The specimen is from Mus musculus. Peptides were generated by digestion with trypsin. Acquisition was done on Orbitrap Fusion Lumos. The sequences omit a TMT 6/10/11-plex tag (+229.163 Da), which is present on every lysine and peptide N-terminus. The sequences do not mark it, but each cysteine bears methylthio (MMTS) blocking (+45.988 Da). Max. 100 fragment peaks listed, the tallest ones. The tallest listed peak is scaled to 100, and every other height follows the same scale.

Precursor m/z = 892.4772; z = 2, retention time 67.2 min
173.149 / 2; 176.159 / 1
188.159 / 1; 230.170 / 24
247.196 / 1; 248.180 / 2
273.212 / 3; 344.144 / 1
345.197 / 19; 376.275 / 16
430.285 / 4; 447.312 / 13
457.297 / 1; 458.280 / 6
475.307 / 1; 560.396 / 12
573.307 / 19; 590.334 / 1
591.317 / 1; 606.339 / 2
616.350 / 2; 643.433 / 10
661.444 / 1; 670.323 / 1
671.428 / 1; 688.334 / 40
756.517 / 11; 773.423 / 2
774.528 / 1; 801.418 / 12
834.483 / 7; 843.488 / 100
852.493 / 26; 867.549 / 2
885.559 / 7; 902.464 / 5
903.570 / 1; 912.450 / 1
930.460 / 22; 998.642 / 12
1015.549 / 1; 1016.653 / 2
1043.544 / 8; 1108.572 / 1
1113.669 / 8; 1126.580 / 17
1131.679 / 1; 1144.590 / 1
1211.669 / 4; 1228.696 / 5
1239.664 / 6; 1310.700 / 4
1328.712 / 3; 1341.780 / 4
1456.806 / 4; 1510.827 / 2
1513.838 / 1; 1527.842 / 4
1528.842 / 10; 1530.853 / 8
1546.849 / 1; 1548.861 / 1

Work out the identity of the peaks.
843.488  parent-H3PO4++
688.334  b4
230.170  cleaved tag
930.460  b6
573.307  b3
345.197  b1
1126.580  b8-H3PO4
376.275  y1
447.312  y2
998.642  y7-H3PO4
560.396  y3
801.418  b5
756.517  y5-H3PO4
643.433  y4-H3PO4
1113.669  y8-H3PO4
1043.544  b7
885.559  y6-H3PO4
1239.664  b9-H3PO4
458.280  b2
1228.696  y9-H3PO4
902.464  a6
430.285  a2
1310.700  b10-H3PO4
1341.780  y10-H3PO4
773.423  a5
1015.549  a7
912.450  b6-H2O
344.144  IDD internal
670.323  b4-H2O

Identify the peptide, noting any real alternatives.
#1 DIDDLELT[Phospho]LAK [99%]

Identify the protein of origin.
Myosin-2 (Myh2, G3UW82), residues 960 to 970; the same sequence is also encoded elsewhere (other genes: 7).

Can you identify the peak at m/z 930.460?
The peak at m/z 930.460 is the ion b6, which here means the first 6 residues (DIDDLE), charge 1+.

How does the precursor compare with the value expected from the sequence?
The calculated value is m/z 892.4784, and the resulting error is -1.3 ppm.